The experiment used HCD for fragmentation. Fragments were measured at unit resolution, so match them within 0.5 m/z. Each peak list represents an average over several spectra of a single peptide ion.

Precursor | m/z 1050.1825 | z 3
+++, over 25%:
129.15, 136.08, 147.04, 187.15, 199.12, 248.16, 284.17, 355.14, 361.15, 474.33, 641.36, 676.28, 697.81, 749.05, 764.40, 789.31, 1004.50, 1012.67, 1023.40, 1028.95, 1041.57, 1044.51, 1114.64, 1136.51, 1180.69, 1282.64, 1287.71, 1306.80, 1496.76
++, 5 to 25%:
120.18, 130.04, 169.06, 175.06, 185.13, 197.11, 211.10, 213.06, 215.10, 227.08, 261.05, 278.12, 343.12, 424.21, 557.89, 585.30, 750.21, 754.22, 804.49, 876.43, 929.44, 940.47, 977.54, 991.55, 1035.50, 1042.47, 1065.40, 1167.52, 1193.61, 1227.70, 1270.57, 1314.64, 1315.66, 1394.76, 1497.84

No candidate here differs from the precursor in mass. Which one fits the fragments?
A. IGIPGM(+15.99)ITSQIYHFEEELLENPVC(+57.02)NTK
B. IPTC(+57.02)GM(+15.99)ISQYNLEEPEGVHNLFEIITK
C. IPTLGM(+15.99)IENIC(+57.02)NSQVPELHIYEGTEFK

IPTC(+57.02)GM(+15.99)ISQYNLEEPEGVHNLFEIITK, option B.

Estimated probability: 99%
Marked peaks: y13++ = 749.05 | y26+++ = 1012.67 | y2 = 248.16 | Y immonium = 136.08 | y1-H2O = 129.15 | y13 = 1496.76 | y9 = 1114.64 | b12++ = 697.81 | a3 = 284.17 | b7 = 789.31 | b11++ = 641.36 | b6 = 676.28 | y20++ = 1180.69 | b9 = 1004.50 | prec-H2O+++ = 1044.51 | y1 = 147.04 | y3 = 361.15 | y4 = 474.33 | y14-H2O++ = 804.49 | y9++ = 557.89 | y8 = 977.54 | y11 = 1270.57 | F immonium = 120.18 | b2 = 211.10 | y17++ = 991.55 | b24++ or b12 = 1394.76 | b8 = 876.43 | y13 iso1 = 1497.84 | b10 = 1167.52